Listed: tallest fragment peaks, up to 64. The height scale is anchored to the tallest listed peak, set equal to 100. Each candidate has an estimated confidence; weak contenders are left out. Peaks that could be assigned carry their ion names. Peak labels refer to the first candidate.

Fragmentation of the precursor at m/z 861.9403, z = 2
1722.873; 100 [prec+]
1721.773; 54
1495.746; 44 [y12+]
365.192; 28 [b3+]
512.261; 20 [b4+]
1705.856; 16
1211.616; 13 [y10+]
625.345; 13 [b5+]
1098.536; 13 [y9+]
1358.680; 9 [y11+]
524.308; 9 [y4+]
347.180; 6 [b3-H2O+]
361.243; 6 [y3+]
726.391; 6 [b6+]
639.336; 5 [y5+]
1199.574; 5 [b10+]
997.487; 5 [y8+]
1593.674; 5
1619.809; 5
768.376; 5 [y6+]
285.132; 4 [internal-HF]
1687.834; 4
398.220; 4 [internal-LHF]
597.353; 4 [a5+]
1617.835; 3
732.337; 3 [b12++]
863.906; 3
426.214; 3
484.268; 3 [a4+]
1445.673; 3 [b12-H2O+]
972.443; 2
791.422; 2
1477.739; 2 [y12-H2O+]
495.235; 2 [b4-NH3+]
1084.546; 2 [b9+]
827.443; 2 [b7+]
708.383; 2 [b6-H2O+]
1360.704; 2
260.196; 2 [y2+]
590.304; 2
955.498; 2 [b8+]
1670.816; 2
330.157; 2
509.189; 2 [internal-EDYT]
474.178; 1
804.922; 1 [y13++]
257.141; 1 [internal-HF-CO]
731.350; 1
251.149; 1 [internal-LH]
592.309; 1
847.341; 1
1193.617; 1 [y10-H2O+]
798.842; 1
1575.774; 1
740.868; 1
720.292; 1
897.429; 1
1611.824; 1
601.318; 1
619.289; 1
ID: NLHFLTTQEDYTLK
Conf.: high
Also possible: none in contention
Molecular formula: C78H119N19O25
Monoisotopic mass: 1721.8625 Da
Error: +2.1 ppm
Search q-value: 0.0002
Measured neutral mass: 1721.866 Da
Order taken from the database: L13-K14

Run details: Sampled organism(s): Homo sapiens. enzyme=trypsin. Which instrument? timsTOF Pro. The peak lists were processed by MaxQuant, which moves fragments of known charge to their 1+ m/z.